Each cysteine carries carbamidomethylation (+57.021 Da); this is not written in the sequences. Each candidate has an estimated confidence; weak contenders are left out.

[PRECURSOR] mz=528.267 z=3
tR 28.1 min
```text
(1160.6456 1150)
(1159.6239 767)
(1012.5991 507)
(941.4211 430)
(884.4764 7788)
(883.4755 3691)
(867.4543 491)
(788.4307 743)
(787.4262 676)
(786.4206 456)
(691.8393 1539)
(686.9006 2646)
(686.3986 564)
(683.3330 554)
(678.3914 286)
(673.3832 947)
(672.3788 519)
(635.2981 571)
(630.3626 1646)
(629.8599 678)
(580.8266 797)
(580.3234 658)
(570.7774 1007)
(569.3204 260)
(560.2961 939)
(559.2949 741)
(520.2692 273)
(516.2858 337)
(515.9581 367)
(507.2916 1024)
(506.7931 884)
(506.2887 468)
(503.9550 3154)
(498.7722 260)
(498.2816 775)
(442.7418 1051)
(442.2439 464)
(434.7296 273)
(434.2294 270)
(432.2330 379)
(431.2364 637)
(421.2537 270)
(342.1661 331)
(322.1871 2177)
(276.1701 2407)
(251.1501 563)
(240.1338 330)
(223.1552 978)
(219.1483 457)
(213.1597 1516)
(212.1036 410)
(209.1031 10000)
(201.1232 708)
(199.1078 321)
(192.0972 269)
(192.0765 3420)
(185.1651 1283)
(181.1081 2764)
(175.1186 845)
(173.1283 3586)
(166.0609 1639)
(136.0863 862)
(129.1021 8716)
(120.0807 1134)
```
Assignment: TVLEKAEEYGCKR
Certainty: 0.90
Formula: C67H111N19O23S
Monoisotopic mass: 1581.7821 Da
Bonds covered: 7 of 12
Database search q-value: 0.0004
Source protein: protein-glutamine gamma-glutamyltransferase (f13a1b, A0A8C4F060)
Residues: 511-523
Order taken from the database: T1-V2, K5-A6, G10-K12
Fragment matches: a2 173.13 | y11++ 691.84 | y9++ 570.78 | y1 175.12 | b2 201.12 | y10++ 635.30 | y5 683.33 | y7 941.42 | y5++ 342.17 | y4 520.27
Further peaks fit a co-eluting peptide: AHIVFKPNLQQQR (3+), giving b2 209.10 | b3 322.19 | b4 421.25 | y3 431.24 | y4 559.29 | y5 672.38 | y6 786.42 | y7 883.48

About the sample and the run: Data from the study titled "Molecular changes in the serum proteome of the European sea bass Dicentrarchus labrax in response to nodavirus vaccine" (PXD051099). The origin of the sample is Dicentrarchus labrax. Recorded for this sample: material: blood serum. Cleaved with trypsin. The data come from Orbitrap Exploris 480.